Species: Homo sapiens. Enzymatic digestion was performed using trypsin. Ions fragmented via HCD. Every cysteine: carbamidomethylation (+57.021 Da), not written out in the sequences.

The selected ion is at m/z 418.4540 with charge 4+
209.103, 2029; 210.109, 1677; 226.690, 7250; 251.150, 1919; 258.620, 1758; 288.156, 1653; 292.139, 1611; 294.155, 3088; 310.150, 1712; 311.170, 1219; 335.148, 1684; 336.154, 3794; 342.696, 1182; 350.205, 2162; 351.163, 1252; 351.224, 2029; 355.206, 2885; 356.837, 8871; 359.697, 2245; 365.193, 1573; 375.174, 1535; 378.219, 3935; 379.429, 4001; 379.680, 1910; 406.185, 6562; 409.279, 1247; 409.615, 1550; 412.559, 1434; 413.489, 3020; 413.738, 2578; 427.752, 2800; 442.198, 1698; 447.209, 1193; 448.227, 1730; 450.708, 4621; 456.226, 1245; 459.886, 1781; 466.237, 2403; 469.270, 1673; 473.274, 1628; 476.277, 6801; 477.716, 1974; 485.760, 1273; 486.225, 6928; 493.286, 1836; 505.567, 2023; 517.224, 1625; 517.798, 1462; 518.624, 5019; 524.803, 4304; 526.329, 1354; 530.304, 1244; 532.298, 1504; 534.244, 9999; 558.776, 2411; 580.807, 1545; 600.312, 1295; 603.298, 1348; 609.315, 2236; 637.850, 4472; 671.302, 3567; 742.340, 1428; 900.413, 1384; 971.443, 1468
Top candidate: (+43.01)-LHATHPAGTAHQACR (99%)
Modified residues: carbamylation on the N-terminus
Chemical formula: C68H107N27O21S
Monoisotopic mass: 1669.7856 Da
Precursor error: +0.8 ppm
Share of listed intensity explained: 48%
Protein match: Transmembrane protein 132A (TMEM132A, Q24JP5)
Location: 162-176
Measured neutral mass: 1669.787 Da
Order not fixed by the main ion series: G8-T9, C14-R15
Interpreted peaks: 209.103: int HA | 292.139: int HAT-H2O | 294.155: b(2) | 310.150: int HAT | 335.148: y(2) | 336.154: y(5)++ | 356.837: y(10)+++ | 365.193: b(3) | 379.429: y(14)++++ | 379.680: y(14)++++ M+1 | 406.185: y(3) | 442.198: y(8)-NH3++ | 447.209: int HATH | 448.227: b(4)-H2O | 450.708: y(8)++ | 456.226: b(9)-H2O++ | 459.886: y(13)+++ | 466.237: b(4) | 477.716: y(9)-NH3++ | 486.225: y(9)++ | 505.567: y(14)+++ | 534.244: y(4) | 603.298: b(5) | 671.302: y(5) | 742.340: y(6) | 900.413: y(8) | 971.443: y(9)